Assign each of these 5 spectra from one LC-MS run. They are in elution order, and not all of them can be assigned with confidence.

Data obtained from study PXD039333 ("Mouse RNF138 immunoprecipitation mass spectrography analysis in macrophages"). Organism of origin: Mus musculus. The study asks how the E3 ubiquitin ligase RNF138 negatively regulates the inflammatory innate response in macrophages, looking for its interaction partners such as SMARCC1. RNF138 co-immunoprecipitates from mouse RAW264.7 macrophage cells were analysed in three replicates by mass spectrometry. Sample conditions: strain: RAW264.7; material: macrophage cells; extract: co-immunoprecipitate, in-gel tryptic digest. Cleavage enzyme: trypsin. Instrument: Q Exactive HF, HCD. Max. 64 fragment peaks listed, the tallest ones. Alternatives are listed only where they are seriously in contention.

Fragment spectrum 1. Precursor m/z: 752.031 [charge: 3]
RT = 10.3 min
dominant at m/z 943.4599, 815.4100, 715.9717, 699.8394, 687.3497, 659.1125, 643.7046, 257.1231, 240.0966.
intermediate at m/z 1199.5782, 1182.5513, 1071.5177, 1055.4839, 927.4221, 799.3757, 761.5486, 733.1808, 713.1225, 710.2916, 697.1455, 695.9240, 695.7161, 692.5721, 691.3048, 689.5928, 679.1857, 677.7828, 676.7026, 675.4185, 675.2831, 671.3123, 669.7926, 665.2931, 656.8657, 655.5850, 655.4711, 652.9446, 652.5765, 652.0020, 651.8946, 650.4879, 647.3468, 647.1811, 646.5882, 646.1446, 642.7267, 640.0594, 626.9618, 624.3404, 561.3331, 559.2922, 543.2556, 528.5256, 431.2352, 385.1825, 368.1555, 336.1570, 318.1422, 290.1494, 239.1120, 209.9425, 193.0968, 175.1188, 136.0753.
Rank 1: [+57.0215]-YPPQQQQQQQQQQQQQR
Certainty: favoured, 70%
Could also be: something else [outside chance, 30%]
Fragment annotation: 175.1188 (y1), 431.2352 (y3), 559.2922 (y4), 687.3497 (y5), 815.4100 (y6), 943.4599 (y7), 1071.5177 (y8), 1199.5782 (y9), 318.1422 (b2), 543.2556 (b4), 671.3123 (b5), 799.3757 (b6), 927.4221 (b7), 1055.4839 (b8), 1182.5513 (y9-17), 193.0968 (a1), 290.1494 (a2), 385.1825 (int(QQQ)), 136.0753 (imm. Y)

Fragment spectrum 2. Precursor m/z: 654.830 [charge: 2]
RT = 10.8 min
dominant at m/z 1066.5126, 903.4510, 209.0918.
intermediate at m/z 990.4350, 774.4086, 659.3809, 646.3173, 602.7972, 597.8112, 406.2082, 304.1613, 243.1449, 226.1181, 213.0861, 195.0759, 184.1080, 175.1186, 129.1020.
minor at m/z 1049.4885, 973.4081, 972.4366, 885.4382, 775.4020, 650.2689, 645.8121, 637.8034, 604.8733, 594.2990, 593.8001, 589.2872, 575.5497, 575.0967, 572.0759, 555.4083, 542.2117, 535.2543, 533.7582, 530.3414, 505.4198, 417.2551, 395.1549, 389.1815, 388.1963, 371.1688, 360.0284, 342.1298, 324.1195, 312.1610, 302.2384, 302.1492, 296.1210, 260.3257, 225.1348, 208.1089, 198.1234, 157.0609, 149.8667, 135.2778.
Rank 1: NKYEDEINKR
Certainty: probable, 90%
Modified residues: none
Formula: C55H89N17O20
Theoretical neutral mass: 1307.6470 Da
Order taken from the database: N8-K9
Fragment annotation: 175.1186 (y1), 417.2551 (y3), 530.3414 (y4), 659.3809 (y5), 774.4086 (y6), 903.4510 (y7), 1066.5126 (y8), 533.7582 (y8(2+)), 597.8112 (y9(2+)), 243.1449 (b2), 406.2082 (b3), 535.2543 (b4), 650.2689 (b5), 885.4382 (y7-18), 1049.4885 (y8-17), 589.2872 (y9-17(2+)), 225.1348 (b2-18), 226.1181 (b2-17), 388.1963 (b3-18), 389.1815 (b3-17), 646.3173 (parent-17(2+))

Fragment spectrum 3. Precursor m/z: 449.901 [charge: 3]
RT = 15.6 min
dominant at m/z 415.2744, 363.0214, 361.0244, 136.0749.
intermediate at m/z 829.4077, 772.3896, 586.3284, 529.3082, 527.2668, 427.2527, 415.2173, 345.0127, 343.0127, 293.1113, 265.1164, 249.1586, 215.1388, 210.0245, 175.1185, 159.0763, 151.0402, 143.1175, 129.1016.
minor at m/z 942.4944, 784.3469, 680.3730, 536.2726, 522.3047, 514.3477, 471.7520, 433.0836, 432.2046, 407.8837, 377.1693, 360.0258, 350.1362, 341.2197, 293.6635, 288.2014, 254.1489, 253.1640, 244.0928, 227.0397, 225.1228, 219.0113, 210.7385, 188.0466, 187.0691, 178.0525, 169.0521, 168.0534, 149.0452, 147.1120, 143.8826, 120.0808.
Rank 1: LYELGGEPE[+57.0215]RK
Certainty: uncertain, 60%
Could also be: LYELGGE[+57.0215]PERK [outside chance, 15%]; something else [outside chance, 25%]
Same sequence; the site is what is uncertain.
Fragment annotation (best match): 147.1120 (y1), 586.3284 (y4), 293.6635 (y4(2+)), 772.3896 (y6), 829.4077 (y7), 942.4944 (y8), 471.7520 (y8(2+)), 536.2726 (y9(2+)), 129.1016 (y1-18), 527.2668 (y9-18(2+)), 249.1586 (a2), 244.0928 (int(GGE)), 136.0749 (imm. Y)

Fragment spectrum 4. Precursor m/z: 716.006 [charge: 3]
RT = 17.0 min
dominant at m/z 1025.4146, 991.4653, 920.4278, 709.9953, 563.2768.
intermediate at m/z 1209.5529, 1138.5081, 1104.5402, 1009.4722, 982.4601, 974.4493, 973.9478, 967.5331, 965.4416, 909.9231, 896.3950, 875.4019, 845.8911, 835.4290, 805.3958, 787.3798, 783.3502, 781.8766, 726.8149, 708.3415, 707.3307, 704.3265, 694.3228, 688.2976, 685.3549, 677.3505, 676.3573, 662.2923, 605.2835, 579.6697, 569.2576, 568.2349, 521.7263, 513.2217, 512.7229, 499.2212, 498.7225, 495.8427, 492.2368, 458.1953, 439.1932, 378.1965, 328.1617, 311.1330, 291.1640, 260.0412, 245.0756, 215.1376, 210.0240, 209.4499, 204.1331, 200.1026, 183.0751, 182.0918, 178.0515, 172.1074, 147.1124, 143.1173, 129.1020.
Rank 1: QAQQERD[+57.0215]ELADEIANSSGK
Certainty: uncertain, 40%
Could also be: QAQQERDE[+57.0215]LADEIANSSGK [outside chance, 20%]; QAQQE[+57.0215]RDELADEIANSSGK [outside chance, 10%]; something else [outside chance, 30%]
Same sequence; the site is what is uncertain.
Fragment annotation (best match): 147.1124 (y1), 204.1331 (y2), 291.1640 (y3), 378.1965 (y4), 492.2368 (y5), 563.2768 (y6), 676.3573 (y7), 805.3958 (y8), 920.4278 (y9), 991.4653 (y10), 1104.5402 (y11), 845.8911 (y15(2+)), 909.9231 (y16(2+)), 973.9478 (y17(2+)), 1009.4722 (y18(2+)), 200.1026 (b2), 328.1617 (b3), 521.7263 (b8(2+)), 129.1020 (y1-18), 787.3798 (y8-18), 974.4493 (y10-17), 694.3228 (y13-18(2+)), 965.4416 (y17-17(2+)), 182.0918 (b2-18), 183.0751 (b2-17), 311.1330 (b3-17), 439.1932 (b4-17), 568.2349 (b5-17), 896.3950 (b7-17), 1025.4146 (b8-17), 512.7229 (b8-18(2+)), 513.2217 (b8-17(2+)), 1138.5081 (b9-17), 569.2576 (b9-18(2+)), 1209.5529 (b10-17), 605.2835 (b10-17(2+)), 662.2923 (b11-18(2+)), 726.8149 (b12-18(2+)), 783.3502 (b13-18(2+)), 172.1074 (a2), 709.9953 (parent-18(3+)), 245.0756 (int(DE)), 458.1953 (int(ERD[+57.0215]))

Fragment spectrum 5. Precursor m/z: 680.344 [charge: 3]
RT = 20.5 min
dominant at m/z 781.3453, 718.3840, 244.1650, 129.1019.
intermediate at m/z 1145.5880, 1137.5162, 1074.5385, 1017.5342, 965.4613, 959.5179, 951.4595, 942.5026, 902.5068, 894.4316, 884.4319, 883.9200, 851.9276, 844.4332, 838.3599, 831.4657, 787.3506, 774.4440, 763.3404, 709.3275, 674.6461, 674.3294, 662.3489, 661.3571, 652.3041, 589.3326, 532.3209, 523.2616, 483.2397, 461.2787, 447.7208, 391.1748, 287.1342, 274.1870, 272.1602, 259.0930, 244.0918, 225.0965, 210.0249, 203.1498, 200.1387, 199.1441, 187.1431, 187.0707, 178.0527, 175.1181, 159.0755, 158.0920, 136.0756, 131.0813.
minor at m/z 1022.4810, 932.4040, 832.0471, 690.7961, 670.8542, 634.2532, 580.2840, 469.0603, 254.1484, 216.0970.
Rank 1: HSQAVEELAD[+57.0215]QLEQTKR
Certainty: outside chance, 30%
Could also be: HSQAVEELADQLE[+57.0215]QTKR [outside chance, 25%]; HSQAVEELADQLEQTK[+57.0215]R [outside chance, 15%]; something else [outside chance, 30%]
Same sequence; the site is what is uncertain.
Fragment annotation (best match): 175.1181 (y1), 532.3209 (y4), 661.3571 (y5), 774.4440 (y6), 902.5068 (y7), 1074.5385 (y8), 1145.5880 (y9), 225.0965 (b2), 523.2616 (b5), 652.3041 (b6), 781.3453 (b7), 391.1748 (b7(2+)), 894.4316 (b8), 447.7208 (b8(2+)), 965.4613 (b9), 483.2397 (b9(2+)), 1137.5162 (b10), 158.0920 (y1-17), 763.3404 (b7-18), 674.3294 (parent-18(3+)), 287.1342 (int(SQA))